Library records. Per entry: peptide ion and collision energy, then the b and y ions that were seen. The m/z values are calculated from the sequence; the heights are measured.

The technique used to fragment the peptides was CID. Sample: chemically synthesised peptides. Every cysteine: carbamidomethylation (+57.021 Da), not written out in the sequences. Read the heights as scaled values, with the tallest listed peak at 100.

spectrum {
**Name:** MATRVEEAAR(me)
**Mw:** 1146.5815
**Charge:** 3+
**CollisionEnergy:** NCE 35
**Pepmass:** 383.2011
Mass	Abund (%)	label
203.085	7	b2
260.172	2	y2
331.209	3	y3
344.685	4	y6++
409.197	1	b7++
422.735	2	y7++
460.251	4	y4
473.259	44	y8++
508.778	100	y9++
}

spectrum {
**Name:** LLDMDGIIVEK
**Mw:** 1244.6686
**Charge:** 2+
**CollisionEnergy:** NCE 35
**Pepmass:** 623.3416
Mass	Abund (%)	label
227.175	18	b2
276.155	5	y2
342.202	19	b3
375.224	13	y3
473.243	4	b4
488.308	17	y4
510.258	2	y9++
566.800	4	y10++
588.270	11	b5
601.392	6	y5
645.291	2	b6
658.413	21	y6
758.375	9	b7
773.440	27	y7
871.459	7	b8
904.481	20	y8
970.528	6	b9
1019.508	100	y9
1099.570	3	b10
1132.592	4	y10
}

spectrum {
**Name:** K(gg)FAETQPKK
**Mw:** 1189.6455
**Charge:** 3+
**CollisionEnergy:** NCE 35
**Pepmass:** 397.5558
Mass	Abund (%)	label
147.113	9	y1
186.634	10	y3++
195.610	1	b2++
231.129	4	b3++
250.663	3	y4++
275.208	6	y2
295.650	12	b4++
301.187	62	y5++
346.174	13	b5++
365.708	12	y6++
372.261	100	y3
390.214	43	b2
401.227	4	y7++
410.203	7	b6++
461.251	13	b3
474.761	26	y8++
500.319	3	y4
522.777	4	b8++
590.293	29	b4
601.367	12	y5
691.341	6	b5
801.446	1	y7
819.400	6	b6
948.515	4	y8
}

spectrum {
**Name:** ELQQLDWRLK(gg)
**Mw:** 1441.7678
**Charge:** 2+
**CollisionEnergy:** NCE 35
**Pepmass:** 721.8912
Mass	Abund (%)	label
243.134	5	b2
261.156	43	y1
371.193	8	b3
374.240	44	y2
416.227	5	y5++
472.769	6	y6++
499.251	11	b4
530.341	66	y3
535.275	2	b8++
536.799	8	y7++
591.817	29	b9++
600.828	17	y8++
612.335	26	b5
657.370	29	y9++
716.420	56	y4
727.362	2	b6
831.447	100	y5
913.441	18	b7
944.531	40	y6
1069.542	34	b8
1072.590	31	y7
1182.627	51	b9
1200.648	7	y8
}

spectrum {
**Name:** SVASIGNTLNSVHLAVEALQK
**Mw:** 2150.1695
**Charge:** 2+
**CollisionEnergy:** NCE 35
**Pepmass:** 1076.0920
Mass	Abund (%)	label
345.177	2	b4
388.255	7	y3
458.261	3	b5
459.293	24	y4
515.282	2	b6
554.330	3	y10++
588.335	33	y5
597.846	1	y11++
629.325	3	b7
640.833	3	b13++
654.867	3	y12++
687.404	25	y6
697.375	4	b14++
711.409	2	y13++
730.373	7	b8
732.894	2	b15++
758.441	54	y7
761.933	5	y14++
782.428	4	b16++
818.954	8	y15++
843.457	9	b9
846.949	7	b17++
847.465	29	y16++
871.525	44	y8
882.468	11	b18++
904.007	18	y17++
939.010	14	b19++
947.523	55	y18++
957.500	10	b10
983.042	88	y19++
1003.039	12	b20++
1008.584	100	y9
1032.576	20	y20++
1044.532	15	b11
1107.652	29	y10
1143.600	7	b12
1194.684	41	y11
1280.659	29	b13
1308.727	64	y12
1393.743	38	b14
1421.811	32	y13
1464.781	29	b15
1522.859	22	y14
1563.849	33	b16
1636.902	10	y15
1692.891	23	b17
1693.923	63	y16
1763.929	14	b18
1807.007	2	y17
1877.013	13	b19
1894.039	2	y18
}

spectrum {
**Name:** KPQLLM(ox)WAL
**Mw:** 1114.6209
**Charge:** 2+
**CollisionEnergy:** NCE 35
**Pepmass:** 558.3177
Mass	Abund (%)	label
203.139	4	y2
226.155	3	b2
354.214	2	b3
389.218	6	y3
457.252	15	b7++
467.298	5	b4
492.770	100	b8++
536.254	7	y4
580.382	8	b5
649.338	2	y5
727.417	15	b6
890.480	3	y7
913.496	17	b7
984.534	12	b8
}

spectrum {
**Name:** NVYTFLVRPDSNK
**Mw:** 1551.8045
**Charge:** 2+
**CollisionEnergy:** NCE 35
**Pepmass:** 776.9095
Mass	Abund (%)	label
348.188	28	y3
358.688	3	y6++
377.182	12	b3
408.222	2	y7++
463.215	3	y4
478.230	6	b4
497.279	2	b8++
538.298	3	y9++
560.267	39	y5
588.822	12	y10++
603.319	4	b10++
625.298	4	b5
646.835	3	b11++
670.354	100	y11++
703.857	10	b12++
716.369	53	y6
719.888	13	y12++
738.382	17	b6
815.437	38	y7
837.451	8	b7
928.521	37	y8
993.552	57	b8
1075.589	33	y9
1176.637	33	y10
1205.631	46	b10
1292.663	6	b11
1339.700	21	y11
1406.706	12	b12
}